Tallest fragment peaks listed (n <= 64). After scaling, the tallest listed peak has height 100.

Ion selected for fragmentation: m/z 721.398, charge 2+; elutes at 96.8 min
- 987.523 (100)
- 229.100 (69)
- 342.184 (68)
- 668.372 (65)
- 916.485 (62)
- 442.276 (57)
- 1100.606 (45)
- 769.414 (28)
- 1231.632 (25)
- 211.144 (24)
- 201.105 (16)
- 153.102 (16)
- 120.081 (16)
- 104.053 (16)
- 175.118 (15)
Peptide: IPMIAFTPEPGIR
Assignment confidence: moderate
Alternatives: IPMLAFTPEPGIR, very low
Peak assignments under the best match: y_1 175.118; y_4 442.276; y_6 668.372; y_7 769.414; y_8 916.485; y_9 987.523; y_10 1100.606; b_2 211.144; b_3 342.184; internal PM-28 201.105; internal PM 229.100; imm. M 104.053; imm. F 120.081

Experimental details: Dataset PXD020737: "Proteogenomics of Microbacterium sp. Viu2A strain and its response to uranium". The sample is from Microbacterium sp. Proteolysis: trypsin. MS instrument: Q Exactive HF.